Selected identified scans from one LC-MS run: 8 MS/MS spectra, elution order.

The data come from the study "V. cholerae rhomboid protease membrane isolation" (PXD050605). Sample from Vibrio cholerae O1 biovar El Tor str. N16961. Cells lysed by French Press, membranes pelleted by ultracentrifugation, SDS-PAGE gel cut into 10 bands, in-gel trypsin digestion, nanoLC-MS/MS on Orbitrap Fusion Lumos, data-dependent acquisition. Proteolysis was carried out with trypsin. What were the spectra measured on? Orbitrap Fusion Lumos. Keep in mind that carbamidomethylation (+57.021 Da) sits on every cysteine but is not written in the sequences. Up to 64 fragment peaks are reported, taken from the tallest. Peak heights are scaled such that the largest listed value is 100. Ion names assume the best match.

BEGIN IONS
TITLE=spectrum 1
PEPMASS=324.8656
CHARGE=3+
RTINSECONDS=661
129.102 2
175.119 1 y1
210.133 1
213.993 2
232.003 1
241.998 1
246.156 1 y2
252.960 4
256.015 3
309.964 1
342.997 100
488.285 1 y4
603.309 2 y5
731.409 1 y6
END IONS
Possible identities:
  IKKDEIAR [90%]
PTMs: none
Monoisotopic mass: 971.5764 Da
Error: -1.4 ppm
Bond coverage: 5 of 7
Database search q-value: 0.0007
Protein: Chemotaxis phosphatase CheX-like domain-containing protein (VC_0377, Q9KUY1)
Residues whose order the peaks leave open: I1-K2, E5-I6

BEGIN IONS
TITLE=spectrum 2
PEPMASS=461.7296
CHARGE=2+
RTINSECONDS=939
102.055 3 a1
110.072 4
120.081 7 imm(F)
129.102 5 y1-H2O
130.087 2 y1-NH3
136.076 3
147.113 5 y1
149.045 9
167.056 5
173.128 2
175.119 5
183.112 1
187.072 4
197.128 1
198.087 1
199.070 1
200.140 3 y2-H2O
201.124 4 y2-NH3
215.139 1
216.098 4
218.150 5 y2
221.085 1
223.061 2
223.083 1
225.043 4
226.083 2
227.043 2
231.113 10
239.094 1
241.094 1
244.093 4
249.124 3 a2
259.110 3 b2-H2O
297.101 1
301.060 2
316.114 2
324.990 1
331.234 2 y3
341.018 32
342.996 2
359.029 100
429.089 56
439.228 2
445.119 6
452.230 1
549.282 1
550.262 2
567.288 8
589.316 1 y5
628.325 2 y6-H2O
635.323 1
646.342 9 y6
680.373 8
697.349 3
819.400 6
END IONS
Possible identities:
  EFGEEIAK [90%]
PTMs: none
Monoisotopic mass: 921.4444 Da
Error: +0.3 ppm
Bond coverage: 5 of 7
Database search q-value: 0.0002
Protein: Transcriptional repressor NrdR (nrdR, Q9KPU0)
Residues whose order the peaks leave open: E1-F2

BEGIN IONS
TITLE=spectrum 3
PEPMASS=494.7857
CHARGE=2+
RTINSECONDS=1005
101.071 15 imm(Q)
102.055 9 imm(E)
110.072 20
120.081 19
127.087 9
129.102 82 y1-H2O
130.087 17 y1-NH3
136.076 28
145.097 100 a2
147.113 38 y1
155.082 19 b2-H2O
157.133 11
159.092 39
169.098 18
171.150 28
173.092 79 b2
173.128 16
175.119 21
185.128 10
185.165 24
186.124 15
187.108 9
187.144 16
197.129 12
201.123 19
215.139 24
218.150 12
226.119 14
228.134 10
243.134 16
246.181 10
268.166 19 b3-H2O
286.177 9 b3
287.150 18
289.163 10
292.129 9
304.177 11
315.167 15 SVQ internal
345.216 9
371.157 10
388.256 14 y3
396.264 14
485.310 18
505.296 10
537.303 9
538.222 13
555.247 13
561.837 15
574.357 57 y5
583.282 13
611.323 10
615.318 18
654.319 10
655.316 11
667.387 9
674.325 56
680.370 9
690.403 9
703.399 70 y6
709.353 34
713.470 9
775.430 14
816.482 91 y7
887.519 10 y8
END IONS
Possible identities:
  TALESVQIK [99%]
PTMs: none
Monoisotopic mass: 987.5601 Da
Error: -3.2 ppm
Bond coverage: 6 of 8
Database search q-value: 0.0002
Protein: Methyl-accepting chemotaxis protein (VC_0216, Q9KVD0)
Residues whose order the peaks leave open: S5-V6, Q7-I8

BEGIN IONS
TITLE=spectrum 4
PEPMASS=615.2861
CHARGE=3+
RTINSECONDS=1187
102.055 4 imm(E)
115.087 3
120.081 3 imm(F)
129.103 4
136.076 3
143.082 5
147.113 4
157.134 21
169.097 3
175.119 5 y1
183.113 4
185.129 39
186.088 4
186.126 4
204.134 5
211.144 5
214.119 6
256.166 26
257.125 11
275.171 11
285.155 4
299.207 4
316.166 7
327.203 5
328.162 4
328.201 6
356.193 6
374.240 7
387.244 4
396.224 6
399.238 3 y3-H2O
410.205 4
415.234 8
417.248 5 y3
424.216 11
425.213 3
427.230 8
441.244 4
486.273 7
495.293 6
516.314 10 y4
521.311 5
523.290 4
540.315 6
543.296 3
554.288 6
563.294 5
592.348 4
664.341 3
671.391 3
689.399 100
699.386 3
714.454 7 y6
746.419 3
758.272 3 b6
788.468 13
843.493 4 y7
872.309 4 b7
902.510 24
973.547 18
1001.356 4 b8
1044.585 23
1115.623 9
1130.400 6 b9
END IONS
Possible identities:
  HNEFDDNEEVVVIER [90%]
PTMs: none
Monoisotopic mass: 1842.8384 Da
Error: -1.1 ppm
Bond coverage: 7 of 14
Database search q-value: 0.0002
Protein: Chromosome segregation ATPase (VC_1423, Q9KS38)
Residues whose order the peaks leave open: H1-D6, I13-E14
Apparently also in the isolation window: IAAANVPAFVAGK (2+), giving y1 147.113, b2 185.129, y2 204.134, b3 256.166, y3 275.171, b4 327.203, y4 374.240, b5 441.244, y5 521.311, b6 540.315, y6 592.348, y7 689.399, y8 788.468, y9 902.510, y10 973.547, y11 1044.585, y12 1115.623

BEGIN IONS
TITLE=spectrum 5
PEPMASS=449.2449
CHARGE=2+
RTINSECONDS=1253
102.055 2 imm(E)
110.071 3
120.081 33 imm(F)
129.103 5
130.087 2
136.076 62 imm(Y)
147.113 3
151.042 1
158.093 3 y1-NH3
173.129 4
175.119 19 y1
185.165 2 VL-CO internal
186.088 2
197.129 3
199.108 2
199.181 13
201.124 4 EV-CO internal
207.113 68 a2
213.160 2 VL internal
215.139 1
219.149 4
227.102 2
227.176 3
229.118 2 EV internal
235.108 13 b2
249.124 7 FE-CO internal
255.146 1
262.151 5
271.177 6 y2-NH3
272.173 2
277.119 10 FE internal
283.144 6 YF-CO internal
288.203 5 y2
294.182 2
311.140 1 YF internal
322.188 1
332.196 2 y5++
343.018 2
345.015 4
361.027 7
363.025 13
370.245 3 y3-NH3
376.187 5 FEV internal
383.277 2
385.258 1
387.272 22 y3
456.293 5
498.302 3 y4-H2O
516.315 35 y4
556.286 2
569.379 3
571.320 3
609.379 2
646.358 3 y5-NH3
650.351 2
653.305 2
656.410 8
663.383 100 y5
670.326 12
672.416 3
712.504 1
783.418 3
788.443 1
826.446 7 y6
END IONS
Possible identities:
  AYFEVLR [99%]
PTMs: none
Monoisotopic mass: 896.4756 Da
Error: -0.4 ppm
Bond coverage: 6 of 6
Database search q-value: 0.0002
Protein: Outer membrane protein TolC (tolC, Q9K2Y1)
Residues whose order the peaks leave open: none

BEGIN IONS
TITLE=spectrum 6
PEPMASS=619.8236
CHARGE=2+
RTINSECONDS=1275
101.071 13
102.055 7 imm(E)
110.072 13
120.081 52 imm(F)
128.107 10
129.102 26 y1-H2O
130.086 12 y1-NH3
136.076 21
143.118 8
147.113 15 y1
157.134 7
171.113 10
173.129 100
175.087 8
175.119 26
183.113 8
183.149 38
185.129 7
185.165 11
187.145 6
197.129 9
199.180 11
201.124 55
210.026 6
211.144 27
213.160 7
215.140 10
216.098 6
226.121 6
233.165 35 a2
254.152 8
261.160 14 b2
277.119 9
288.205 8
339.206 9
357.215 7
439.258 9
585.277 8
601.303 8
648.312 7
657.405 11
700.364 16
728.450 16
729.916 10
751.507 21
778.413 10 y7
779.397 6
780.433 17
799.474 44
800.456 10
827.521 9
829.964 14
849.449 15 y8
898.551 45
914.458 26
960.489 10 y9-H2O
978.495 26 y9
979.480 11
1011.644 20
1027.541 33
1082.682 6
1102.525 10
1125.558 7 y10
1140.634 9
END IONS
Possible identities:
  IFEAFNGAIEK [99%]
PTMs: none
Monoisotopic mass: 1237.6343 Da
Error: -1.3 ppm
Bond coverage: 5 of 10
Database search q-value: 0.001
Protein: Plasmid-related protein (VC_0490, Q9KUM5)
Residues whose order the peaks leave open: F5-E10

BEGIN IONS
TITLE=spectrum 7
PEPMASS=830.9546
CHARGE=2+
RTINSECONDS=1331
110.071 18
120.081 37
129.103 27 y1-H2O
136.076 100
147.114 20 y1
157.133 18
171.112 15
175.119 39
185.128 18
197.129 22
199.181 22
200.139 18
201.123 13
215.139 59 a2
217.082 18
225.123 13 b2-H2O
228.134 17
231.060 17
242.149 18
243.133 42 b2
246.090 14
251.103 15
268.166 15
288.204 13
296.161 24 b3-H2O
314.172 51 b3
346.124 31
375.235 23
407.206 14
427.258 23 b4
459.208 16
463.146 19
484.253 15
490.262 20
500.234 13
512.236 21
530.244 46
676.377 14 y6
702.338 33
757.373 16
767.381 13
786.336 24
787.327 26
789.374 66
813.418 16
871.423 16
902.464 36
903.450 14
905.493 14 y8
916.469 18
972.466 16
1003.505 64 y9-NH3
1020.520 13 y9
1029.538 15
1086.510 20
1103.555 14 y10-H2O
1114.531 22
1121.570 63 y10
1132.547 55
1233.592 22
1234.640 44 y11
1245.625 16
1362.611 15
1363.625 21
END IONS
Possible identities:
  ELALITDTQTTVLDK [99%]
PTMs: none
Monoisotopic mass: 1659.8931 Da
Error: +0.9 ppm
Bond coverage: 8 of 14
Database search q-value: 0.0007
Protein: Hydrolase (VC_2041, Q9KQF7)
Residues whose order the peaks leave open: E1-L2, T8-Q9, T10-D14
Apparently also in the isolation window: DDYSYLGAAGLEFNTNHNVTMR (3+), giving y1 175.119, b2 231.060, y3 407.206, y6 757.373, y7 871.423, y8 972.466, y9 1086.510

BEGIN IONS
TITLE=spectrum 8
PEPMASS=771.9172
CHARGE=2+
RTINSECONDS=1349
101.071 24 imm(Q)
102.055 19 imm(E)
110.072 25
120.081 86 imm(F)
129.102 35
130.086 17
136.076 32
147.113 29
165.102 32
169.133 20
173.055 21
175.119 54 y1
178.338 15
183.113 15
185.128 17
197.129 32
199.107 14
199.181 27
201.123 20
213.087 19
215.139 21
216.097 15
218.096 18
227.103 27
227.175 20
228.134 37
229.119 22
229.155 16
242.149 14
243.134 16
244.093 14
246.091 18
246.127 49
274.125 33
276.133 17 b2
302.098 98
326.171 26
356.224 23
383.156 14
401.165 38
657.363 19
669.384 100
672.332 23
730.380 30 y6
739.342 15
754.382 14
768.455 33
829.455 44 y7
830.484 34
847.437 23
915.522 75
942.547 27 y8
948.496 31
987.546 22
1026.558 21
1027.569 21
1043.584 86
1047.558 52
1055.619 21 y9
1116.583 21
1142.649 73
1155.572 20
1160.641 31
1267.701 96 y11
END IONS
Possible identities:
  FQPDLLVQVAQER [99%]
PTMs: none
Monoisotopic mass: 1541.8202 Da
Error: -0.2 ppm
Bond coverage: 6 of 12
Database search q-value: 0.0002
Protein: Chemotaxis protein CheV (VC_2006, Q9KQJ2)
Residues whose order the peaks leave open: F1-Q2, P3-D4, Q8-E12